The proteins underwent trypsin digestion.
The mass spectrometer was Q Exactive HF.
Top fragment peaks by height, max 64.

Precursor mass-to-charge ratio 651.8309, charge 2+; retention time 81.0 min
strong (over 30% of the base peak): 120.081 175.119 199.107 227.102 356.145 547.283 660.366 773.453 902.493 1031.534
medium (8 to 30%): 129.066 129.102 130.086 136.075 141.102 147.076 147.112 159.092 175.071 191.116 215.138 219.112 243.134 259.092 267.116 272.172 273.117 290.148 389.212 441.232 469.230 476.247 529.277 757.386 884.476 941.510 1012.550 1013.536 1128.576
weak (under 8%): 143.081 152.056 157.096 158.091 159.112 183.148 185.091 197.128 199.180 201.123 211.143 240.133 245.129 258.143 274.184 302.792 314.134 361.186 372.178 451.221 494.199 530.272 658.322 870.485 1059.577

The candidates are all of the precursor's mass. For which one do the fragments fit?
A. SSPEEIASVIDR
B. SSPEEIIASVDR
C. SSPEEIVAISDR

B, SSPEEIIASVDR. Count of matched b and y ions: 8 for A, 10 for B and 8 for C.

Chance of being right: 0.99
Fragment matches: y6 660.366, internal PEE 356.145, internal PE 227.102, y1 175.119, y5 547.283, y8 902.493, internal PE-CO 199.107, y7 773.453, y9 1031.534, internal PEEI 469.230, y2 290.148, y4 476.247, a2 147.076, internal EI-CO 215.138, y3 389.212, y8-H2O 884.476, b2 175.071, y5-H2O 529.277, y2-NH3 273.117, internal EE 259.092, internal EI 243.134, internal SP 185.091, internal EEI 372.178, internal ASV 258.143, y1-NH3 158.091, internal ASV-H2O 240.133, internal SP-CO 157.096, internal SPE 314.134